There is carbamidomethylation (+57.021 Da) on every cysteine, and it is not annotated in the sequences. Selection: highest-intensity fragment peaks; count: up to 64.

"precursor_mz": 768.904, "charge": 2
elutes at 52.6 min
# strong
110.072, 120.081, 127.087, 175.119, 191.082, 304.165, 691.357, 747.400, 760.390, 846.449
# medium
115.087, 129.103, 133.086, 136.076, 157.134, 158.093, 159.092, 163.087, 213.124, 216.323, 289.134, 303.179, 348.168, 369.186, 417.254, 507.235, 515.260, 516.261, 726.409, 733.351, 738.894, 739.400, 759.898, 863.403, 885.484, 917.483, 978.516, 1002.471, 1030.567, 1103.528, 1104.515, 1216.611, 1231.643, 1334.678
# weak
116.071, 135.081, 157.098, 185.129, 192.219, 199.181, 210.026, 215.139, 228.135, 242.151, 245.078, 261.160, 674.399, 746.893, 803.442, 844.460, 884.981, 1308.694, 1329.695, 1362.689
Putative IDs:
1. [+43.0058]-FLLTRGDALGGSMR | 85%
PTMs: carbamylation on the N-terminus
Formula: C65H109N21O20S
Theoretical neutral mass: 1535.7878 Da
Intensity explained: 51%
Bonds covered: 9 of 13
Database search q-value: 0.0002
From protein: Type-2 restriction enzyme AvaI (avaIR, A0A0S4KNL7)
Observed mass: 1535.793 Da
Order not fixed by the main ion series: T4-R5, G6-D7, G10-S12
Interpreted peaks: 120.081: imm(F); 157.134: int. AL-CO; 158.093: y1-NH3; 163.087: a1; 175.119: y1; 185.129: int. AL; 191.082: b1; 215.139: int. LT; 228.135: int. LGG; 242.151: int. ALG; 289.134: y2-NH3; 304.165: b2; 417.254: b3; 507.235: y5; 674.399: b5; 691.357: y7; 759.898: parent-H2O(2+); 760.390: parent-NH3(2+); 846.449: b7; 863.403: y9; 917.483: b8; 1002.471: y10-NH3; 1030.567: b9; 1103.528: y11-NH3; 1216.611: y12-NH3; 1231.643: b12; 1329.695: y13-NH3; 1362.689: b13

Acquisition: Species sampled: Candidatus Nitrospira inopinata. The sample was digested using trypsin. The measurements used Q Exactive HF as the mass spectrometer and HCD for fragmentation.